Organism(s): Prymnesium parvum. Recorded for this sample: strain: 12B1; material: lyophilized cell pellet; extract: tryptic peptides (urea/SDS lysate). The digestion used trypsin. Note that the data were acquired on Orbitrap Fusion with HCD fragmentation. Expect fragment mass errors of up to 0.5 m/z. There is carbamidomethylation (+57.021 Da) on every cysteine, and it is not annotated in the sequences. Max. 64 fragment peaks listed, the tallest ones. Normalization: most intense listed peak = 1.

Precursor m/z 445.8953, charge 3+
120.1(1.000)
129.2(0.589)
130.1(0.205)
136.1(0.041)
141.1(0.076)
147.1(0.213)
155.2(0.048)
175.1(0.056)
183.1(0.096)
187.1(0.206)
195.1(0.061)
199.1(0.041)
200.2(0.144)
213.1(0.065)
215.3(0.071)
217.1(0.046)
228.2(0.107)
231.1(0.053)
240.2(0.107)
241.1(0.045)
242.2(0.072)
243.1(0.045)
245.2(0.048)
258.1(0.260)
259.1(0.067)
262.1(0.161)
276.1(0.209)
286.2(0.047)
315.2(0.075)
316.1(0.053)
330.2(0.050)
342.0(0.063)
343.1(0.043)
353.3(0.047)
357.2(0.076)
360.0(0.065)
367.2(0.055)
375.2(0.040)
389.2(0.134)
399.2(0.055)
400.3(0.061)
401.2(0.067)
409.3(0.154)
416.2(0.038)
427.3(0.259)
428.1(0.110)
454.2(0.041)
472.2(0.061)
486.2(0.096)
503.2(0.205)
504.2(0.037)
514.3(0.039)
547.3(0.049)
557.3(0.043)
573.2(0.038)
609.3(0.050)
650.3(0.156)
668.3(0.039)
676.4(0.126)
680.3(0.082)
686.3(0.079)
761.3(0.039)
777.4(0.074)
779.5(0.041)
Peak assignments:
mz,ion
147.1,y1 +K
276.1,y2 +E
389.2,y3 +I
503.2,y4 +N
650.3,y5 +F
779.5,y6 +E
242.2,b2 +LK
557.3,b5 +ADE
686.3,b6 +E
129.2,y1-H2O
258.1,y2-H2O
486.2,y4-NH3
668.3,b6-H2O
120.1,imm. F
504.2,y4 13C
Rank 1: LKADEEFNIEK
Conf.: high
PTMs: none | Formula: C59H94N14O21 | Explained intensity: 46% | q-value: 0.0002 | Source protein: V-type proton ATPase subunit E (AB1Y20_000141, A0AB34K799) | Residues: 30-40 | Order not shown by the fragments: L1-K2, A3-E5